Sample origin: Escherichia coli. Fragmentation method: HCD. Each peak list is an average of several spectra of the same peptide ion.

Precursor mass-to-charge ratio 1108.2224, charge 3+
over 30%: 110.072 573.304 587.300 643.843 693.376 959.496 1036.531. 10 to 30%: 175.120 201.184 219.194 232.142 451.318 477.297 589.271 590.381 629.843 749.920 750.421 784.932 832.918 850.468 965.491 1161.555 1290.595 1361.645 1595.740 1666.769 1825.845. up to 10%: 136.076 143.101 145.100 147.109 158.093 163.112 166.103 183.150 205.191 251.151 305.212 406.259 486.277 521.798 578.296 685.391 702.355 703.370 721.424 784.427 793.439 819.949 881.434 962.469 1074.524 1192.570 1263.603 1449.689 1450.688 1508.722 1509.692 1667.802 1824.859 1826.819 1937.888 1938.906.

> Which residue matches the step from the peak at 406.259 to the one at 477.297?
That is a gap of 71.038, so it matches alanine (A) (residue mass 71.037).

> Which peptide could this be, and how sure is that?
[iTRAQ8plex]-TAIMEN[Deamidated]AHLVLSAASFAESDGTVINNEGR
P(correct): 0.99

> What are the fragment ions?
110.072: immonium H, 158.093: y1-17, 175.120: y1, 232.142: y2, 251.151: int. HL, 305.212: whole tag, 406.259: b1, 477.297: b2, 578.296: b8-18(2+), 587.300: b8(2+), 589.271: y5, 590.381: b3, 643.843: b9(2+), 693.376: b10(2+), 702.355: y6, 703.370: y6 isotope, 721.424: b4, 749.920: b11(2+), 750.421: b11(2+) isotope, 784.427: b12-18(2+), 784.932: b12-17(2+), 793.439: b12(2+), 819.949: b13-18(2+), 850.468: b5, 959.496: y9, 965.491: b6, 1036.531: b7, 1074.524: y10, 1161.555: y11, 1290.595: y12, 1361.645: y13, 1450.688: y28-17(2+), 1508.722: y14, 1595.740: y15, 1666.769: y16, 1824.859: y18, 1825.845: y18 isotope, 1826.819: y18 2nd isotope

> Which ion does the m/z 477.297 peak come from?
The annotation at m/z 477.297 is b2, which stands for the first 2 residues (TA), charge 1+.

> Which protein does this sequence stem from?
NADH-quinone oxidoreductase subunit G (nuoG, P33602), residues 598 to 626.

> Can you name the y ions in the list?
y1, y2, y5, y6, y9, y10, y11, y12, y13, y14, y15, y16 and y18.